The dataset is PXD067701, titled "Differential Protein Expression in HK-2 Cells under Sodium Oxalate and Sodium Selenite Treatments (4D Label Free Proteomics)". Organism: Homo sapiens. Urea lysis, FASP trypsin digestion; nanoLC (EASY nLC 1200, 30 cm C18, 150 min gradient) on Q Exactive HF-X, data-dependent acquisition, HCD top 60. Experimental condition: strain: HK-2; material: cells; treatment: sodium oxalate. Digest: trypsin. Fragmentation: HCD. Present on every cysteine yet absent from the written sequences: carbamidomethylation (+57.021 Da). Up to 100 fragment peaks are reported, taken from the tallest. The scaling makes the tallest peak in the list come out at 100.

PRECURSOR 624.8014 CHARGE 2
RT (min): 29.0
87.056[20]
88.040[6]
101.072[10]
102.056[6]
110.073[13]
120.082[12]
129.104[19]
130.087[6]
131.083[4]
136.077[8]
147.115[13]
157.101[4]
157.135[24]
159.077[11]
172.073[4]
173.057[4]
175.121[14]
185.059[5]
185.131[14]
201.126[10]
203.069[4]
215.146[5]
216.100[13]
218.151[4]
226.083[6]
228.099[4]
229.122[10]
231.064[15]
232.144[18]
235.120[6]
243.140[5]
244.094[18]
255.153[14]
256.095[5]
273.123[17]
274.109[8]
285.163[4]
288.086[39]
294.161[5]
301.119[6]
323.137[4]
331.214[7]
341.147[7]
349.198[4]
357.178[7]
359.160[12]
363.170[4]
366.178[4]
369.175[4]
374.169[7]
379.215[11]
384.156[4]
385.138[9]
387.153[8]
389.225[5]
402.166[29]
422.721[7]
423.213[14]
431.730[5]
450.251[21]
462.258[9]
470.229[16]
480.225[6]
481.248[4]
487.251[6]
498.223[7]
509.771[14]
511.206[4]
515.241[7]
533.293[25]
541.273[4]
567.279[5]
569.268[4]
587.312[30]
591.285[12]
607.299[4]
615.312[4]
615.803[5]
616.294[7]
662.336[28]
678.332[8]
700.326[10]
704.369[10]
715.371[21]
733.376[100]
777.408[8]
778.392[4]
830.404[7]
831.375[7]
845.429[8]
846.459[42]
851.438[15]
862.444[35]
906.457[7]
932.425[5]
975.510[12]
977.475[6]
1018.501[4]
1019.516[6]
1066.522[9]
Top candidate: DDGVQFHAFGR
Certainty: 0.98
Mods: none | Chemical formula: C55H77N17O17 | Calculated monoisotopic mass: 1247.5683 Da | Share of listed intensity explained: 27% | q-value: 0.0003 | Protein match: 116 kDa U5 small nuclear ribonucleoprotein component (EFTUD2, Q15029) | Cleavage: one end was not made by the enzyme
Marked peaks: 88.040 = a1+; 101.072 = immonium Q; 110.073 = immonium H; 120.082 = immonium F; 175.121 = y1+; 203.069 = a2+; 231.064 = b2+; 232.144 = y2+; 288.086 = b3+; 294.161 = y5++; 359.160 = a4+; 379.215 = y3+; 387.153 = b4+; 423.213 = y7-NH3++; 431.730 = y7++; 450.251 = y4+; 509.771 = y9++; 567.279 = y10++; 587.312 = y5+; 616.294 = parent-NH3++; 862.444 = y7+